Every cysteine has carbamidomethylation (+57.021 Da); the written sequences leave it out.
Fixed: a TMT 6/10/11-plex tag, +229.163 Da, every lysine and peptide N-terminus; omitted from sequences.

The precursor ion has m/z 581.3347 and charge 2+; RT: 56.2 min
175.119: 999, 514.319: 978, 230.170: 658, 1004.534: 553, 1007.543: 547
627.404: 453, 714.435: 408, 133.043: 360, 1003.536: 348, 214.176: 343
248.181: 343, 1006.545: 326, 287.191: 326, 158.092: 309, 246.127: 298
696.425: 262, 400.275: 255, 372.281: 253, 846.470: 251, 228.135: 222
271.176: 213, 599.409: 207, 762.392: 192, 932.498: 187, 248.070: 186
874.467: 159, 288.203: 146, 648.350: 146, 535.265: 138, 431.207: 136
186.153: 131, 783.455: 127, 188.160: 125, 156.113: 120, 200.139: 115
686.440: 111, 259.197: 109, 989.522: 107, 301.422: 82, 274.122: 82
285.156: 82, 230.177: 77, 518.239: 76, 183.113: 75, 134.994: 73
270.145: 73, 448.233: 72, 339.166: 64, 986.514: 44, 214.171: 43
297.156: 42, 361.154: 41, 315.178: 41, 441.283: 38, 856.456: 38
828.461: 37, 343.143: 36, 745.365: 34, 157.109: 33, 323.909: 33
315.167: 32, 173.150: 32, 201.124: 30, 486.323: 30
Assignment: GINLSCIR
Assignment confidence: 99%
Theoretical neutral mass: 1160.6539 Da
Error: +0.8 ppm
Intensity explained: 68%
From protein: Disco-interacting protein 2 homolog B (Dip2b, Q3UH60)
Position in protein: 1271-1278
Observed mass: 1160.655 Da
Stretches of unproven order: none
Peak labels:
175.119: 999 y1+, 514.319: 978 b3+, 230.170: 658 tag ion, 1004.534: 553 n/a, 1007.543: 547 n/a
627.404: 453 b4+, 714.435: 408 b5+, 133.043: 360 Imm-C(cam), 1003.536: 348 n/a, 214.176: 343 n/a
248.181: 343 n/a, 1006.545: 326 n/a, 287.191: 326 b1+, 158.092: 309 y1-NH3+, 246.127: 298 int. CI-CO
696.425: 262 b5-H2O+, 400.275: 255 b2+, 372.281: 253 a2+, 846.470: 251 a6+, 228.135: 222 int. IN
271.176: 213 y2-NH3+, 599.409: 207 a4+, 762.392: 192 y6+, 932.498: 187 n/a, 248.070: 186 int. SC
874.467: 159 b6+, 288.203: 146 y2+, 648.350: 146 y5+, 535.265: 138 y4+, 431.207: 136 y3-NH3+
186.153: 131 n/a, 783.455: 127 n/a, 188.160: 125 n/a, 156.113: 120 n/a, 200.139: 115 int. IN-CO
686.440: 111 a5+, 259.197: 109 a1+, 989.522: 107 n/a, 301.422: 82 n/a, 274.122: 82 int. CI
285.156: 82 n/a, 230.177: 77 n/a, 518.239: 76 y4-NH3+, 183.113: 75 int. LS-H2O, 134.994: 73 n/a
270.145: 73 n/a, 448.233: 72 y3+, 339.166: 64 n/a, 986.514: 44 n/a, 214.171: 43 n/a
297.156: 42 int. NLS-H2O, 361.154: 41 int. LSC, 315.178: 41 n/a, 441.283: 38 n/a, 856.456: 38 b6-H2O+
828.461: 37 n/a, 343.143: 36 int. LSC-H2O, 745.365: 34 y6-NH3+, 157.109: 33 y1-H2O+, 323.909: 33 n/a
315.167: 32 int. NLS, 173.150: 32 n/a, 201.124: 30 int. LS, 486.323: 30 a3+

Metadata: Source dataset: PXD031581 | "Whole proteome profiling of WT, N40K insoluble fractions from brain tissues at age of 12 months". The sample under study is from Mus musculus. Recorded for this sample: run type: fraction series; material: hippocampus; time: 12 months of age; extract: RIPA-insoluble fraction (8 M urea, 2% SDS); tmt mix: wild type and N40K transgenic; fraction: 15. The digest was prepared with trypsin. Mass spectrometer Q Exactive HF, fragmentation HCD.